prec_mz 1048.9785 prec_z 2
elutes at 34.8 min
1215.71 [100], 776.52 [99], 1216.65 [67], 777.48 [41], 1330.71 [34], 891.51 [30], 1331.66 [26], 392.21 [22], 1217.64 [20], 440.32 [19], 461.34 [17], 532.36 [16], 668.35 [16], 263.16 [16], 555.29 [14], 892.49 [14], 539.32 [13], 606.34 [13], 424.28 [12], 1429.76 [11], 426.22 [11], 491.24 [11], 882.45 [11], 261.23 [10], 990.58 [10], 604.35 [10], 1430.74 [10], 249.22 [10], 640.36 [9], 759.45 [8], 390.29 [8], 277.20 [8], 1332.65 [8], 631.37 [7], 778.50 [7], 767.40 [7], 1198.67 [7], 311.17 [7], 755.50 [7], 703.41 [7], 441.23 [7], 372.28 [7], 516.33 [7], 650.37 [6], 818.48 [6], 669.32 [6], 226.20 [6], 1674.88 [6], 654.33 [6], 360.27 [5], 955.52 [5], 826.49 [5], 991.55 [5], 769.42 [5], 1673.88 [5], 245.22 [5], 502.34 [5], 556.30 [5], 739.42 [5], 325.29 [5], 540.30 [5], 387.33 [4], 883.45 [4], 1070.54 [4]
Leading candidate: LYM[Oxidation]DEVDPQVDPFAAENK
ID confidence: confident
Not ruled out: none found
Modifications: oxidation on M3 | Chemical formula: C92H137N21O33S | Monoisotopic mass: 2095.9408 Da | Precursor error: +0.8 ppm | Matched intensity: 71% | Backbone bonds with an ion: 13 of 17 | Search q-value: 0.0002
Matched peaks: 249.22 is a2; 261.23 is y2; 277.20 is b2; 372.28 is y3-H2O; 390.29 is y3; 424.28 is b3; 461.34 is y4; 532.36 is y5; 539.32 is b4; 540.30 is b4 13C; 640.36 is a5; 650.37 is b5-H2O; 668.35 is b5; 669.32 is b5 13C; 739.42 is a6; 759.45 is y7-NH3; 767.40 is b6; 776.52 is y7; 777.48 is y7 13C; 882.45 is b7; 883.45 is b7 13C; 891.51 is y8; 892.49 is y8 13C; 990.58 is y9; 991.55 is y9 13C; 1198.67 is y11-NH3; 1215.71 is y11; 1216.65 is y11 13C; 1330.71 is y12; 1331.66 is y12 13C; 1429.76 is y13; 1430.74 is y13 13C; 1673.88 is y15; 1674.88 is y15 13C

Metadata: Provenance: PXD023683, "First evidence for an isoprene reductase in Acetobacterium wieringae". Conditions of this sample: organism: enrichment culture (Acetobacterium wieringae and Comamonas sp.); material: cells; medium: H2/bicarbonate minimal medium; treatment: no isoprene; time: 10 days. Enzymatic digestion was performed using trypsin. Data were collected with HCD fragmentation on Orbitrap Fusion Lumos. The fragment scans are low resolution (about ±0.5 m/z).